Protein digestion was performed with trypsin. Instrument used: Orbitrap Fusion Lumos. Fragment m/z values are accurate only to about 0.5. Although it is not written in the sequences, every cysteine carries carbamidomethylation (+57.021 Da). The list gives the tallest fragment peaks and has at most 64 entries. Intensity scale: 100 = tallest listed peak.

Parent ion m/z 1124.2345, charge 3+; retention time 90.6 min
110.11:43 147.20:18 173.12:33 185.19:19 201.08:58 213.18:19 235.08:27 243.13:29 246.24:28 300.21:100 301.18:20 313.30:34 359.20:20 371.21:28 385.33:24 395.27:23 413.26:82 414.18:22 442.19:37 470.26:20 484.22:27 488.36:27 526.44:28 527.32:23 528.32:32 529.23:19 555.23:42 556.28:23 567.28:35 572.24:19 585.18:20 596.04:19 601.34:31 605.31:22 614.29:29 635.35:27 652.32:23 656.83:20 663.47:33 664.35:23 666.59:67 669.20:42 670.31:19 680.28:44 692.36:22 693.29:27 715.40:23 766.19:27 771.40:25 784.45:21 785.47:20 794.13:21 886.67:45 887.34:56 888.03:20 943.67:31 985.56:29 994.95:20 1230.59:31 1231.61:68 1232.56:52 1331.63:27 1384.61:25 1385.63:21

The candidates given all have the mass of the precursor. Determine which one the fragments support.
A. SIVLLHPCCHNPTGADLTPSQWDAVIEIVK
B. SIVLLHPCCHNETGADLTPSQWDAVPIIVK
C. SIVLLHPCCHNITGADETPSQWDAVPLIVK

It is A, SIVLLHPCCHNPTGADLTPSQWDAVIEIVK. Matched b and y fragment ions: 18 for A, 11 for B and 11 for C.

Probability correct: 0.99
Peak identities: 110.11 (Imm-H), 147.20 (y_1), 173.12 (a_2), 201.08 (b_2), 246.24 (y_2), 300.21 (b_3), 359.20 (y_3), 385.33 (a_4), 395.27 (b_4-H2O), 413.26 (b_4), 414.18 (b_4 13C), 470.26 (y_4-H2O), 488.36 (y_4), 526.44 (b_5), 601.34 (y_5), 663.47 (b_6), 666.59 (b_11²⁺), 771.40 (y_7), 794.13 (b_14²⁺), 886.67 (y_8), 887.34 (b_16²⁺), 943.67 (b_17²⁺), 1331.63 (b_11), 1384.61 (y_12)